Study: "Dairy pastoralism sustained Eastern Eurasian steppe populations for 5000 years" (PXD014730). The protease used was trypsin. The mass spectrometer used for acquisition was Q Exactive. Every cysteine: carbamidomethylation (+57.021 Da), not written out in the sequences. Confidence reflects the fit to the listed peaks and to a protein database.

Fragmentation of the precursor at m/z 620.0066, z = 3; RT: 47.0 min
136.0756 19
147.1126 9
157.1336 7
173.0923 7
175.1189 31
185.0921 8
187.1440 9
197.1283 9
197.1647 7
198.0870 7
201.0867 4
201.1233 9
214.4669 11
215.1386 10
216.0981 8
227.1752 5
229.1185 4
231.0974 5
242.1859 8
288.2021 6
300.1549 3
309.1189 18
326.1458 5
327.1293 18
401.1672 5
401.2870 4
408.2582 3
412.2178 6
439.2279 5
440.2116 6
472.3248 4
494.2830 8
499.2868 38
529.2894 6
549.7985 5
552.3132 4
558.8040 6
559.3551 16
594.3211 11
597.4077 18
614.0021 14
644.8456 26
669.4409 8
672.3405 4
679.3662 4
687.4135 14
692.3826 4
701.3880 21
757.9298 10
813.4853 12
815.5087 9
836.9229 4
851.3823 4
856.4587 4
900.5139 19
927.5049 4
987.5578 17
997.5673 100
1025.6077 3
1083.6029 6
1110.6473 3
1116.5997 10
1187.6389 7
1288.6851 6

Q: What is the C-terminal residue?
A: Arginine, i.e. R.

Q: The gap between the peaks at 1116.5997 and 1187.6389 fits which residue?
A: Measured gap 71.0392 versus residue mass 71.0371: a match to alanine (A).

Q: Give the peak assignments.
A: y1 +R 175.1189, y2 +L 288.2021, y3 +I 401.2870, y4 +A 472.3248, y5 +S 559.3551, y6 +Q 687.4135, y7 +K 815.5087, y7++ 408.2582, y9 +GD 987.5578, y9++ 494.2830, y10 +E 1116.5997, y10++ 558.8040, y11 +A 1187.6389, y11++ 594.3211, y12 +T 1288.6851, y12++ 644.8456, y13++ +L 701.3880, y14++ +I 757.9298, b2 +QS 216.0981, y10-H2O++ 549.7985, y13-H2O++ 692.3826, b2-H2O 198.0870, b3-H2O 326.1458, b3-NH3 327.1293, b4-H2O 439.2279, b4-NH3 440.2116, b5-H2O 552.3132, prec-H2O+++ 614.0021, int. TA 173.0923, int. LT-CO 187.1440, int. LT-H2O 197.1283, int. AE 201.0867, int. LT 215.1386, int. IL 227.1752

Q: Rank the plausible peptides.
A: QSQILTAEGDKQSAILR
Confidence: firm

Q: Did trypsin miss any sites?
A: The peptide has 1, after K11.